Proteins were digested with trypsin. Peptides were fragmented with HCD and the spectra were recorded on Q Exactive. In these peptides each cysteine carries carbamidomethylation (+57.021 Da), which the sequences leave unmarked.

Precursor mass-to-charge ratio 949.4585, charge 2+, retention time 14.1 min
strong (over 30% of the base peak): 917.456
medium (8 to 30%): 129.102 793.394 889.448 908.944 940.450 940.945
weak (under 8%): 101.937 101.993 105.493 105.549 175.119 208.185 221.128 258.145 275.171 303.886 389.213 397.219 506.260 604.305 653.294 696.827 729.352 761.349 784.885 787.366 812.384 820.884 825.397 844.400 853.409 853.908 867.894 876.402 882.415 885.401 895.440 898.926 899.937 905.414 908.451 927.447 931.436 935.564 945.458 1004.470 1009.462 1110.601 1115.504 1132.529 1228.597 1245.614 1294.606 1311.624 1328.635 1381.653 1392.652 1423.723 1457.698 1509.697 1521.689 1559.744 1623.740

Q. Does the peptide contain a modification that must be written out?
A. Yes, record oxidation on M5.

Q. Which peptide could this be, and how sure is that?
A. TFKEM(ox)LQDRESQNQK
Reliability: almost certain, 99%

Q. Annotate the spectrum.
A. 129.102 = y1-H2O | 221.128 = a2 | 258.145 = y2-NH3 | 275.171 = y2 | 389.213 = y3 | 506.260 = b4 | 604.305 = y5 | 653.294 = b5 | 696.827 = y11++ | 729.352 = y12-CH4SO++ | 761.349 = y12++ | 793.394 = y13-CH4SO++ | 825.397 = y13++ | 867.894 = b14-NH3++ | 876.402 = b14++ | 889.448 = y7 | 898.926 = y14++ | 917.456 = parent-CH4SO++ | 940.450 = parent-H2O++ | 940.945 = parent-NH3++ | 1004.470 = y8 | 1009.462 = b8 | 1115.504 = y9-NH3 | 1132.529 = y9 | 1228.597 = y10-NH3 | 1245.614 = y10 | 1294.606 = b10 | 1392.652 = y11 | 1457.698 = y12-CH4SO | 1509.697 = b12 | 1521.689 = y12 | 1559.744 = b13-CH4SO | 1623.740 = b13

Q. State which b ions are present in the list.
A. b4, b5, b8, b10, b12, b13 and b14.

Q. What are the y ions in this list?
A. y2, y3, y5, y7, y8, y9, y10, y11, y12, y13 and y14.

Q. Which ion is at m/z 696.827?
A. Peak m/z 696.827 -> y11++: the last 11 residues (MLQDRESQNQK), charge 2+.